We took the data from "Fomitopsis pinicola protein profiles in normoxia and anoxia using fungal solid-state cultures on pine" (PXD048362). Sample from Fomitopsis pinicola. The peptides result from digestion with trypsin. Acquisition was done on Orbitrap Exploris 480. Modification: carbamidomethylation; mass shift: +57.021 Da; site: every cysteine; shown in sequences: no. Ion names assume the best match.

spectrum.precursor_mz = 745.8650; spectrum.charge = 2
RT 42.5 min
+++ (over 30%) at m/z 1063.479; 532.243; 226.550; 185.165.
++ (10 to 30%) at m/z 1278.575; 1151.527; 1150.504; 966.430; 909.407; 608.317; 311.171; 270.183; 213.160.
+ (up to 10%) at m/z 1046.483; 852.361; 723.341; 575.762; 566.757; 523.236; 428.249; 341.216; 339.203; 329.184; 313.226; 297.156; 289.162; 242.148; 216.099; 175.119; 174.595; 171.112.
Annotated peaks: 175.119 = y1 +R, 289.162 = y2 +N, 608.317 = y5 +AFT, 723.341 = y6 +D, 909.407 = y8 +GE, 966.430 = y9 +G, 1063.479 = y10 +P, 532.243 = y10(2+), 1150.504 = y11 +S, 575.762 = y11(2+), 1278.575 = y13 +GA, 213.160 = b2 +VL, 270.183 = b3 +G, 341.216 = b4 +A, 428.249 = b5 +S, 523.236 = y10-H2O(2+), 566.757 = y11-H2O(2+), 185.165 = a2, 171.112 = LG internal, 216.099 = TN internal, 242.148 = LGA internal, 329.184 = LGAS internal
ID: VLGASPGGEDAFTNR (firm)
Mods: none; Formula: C63H99N19O23; Precursor error: -0.5 ppm; Stretches of unproven order: V1-L2, G8-E9, A11-T13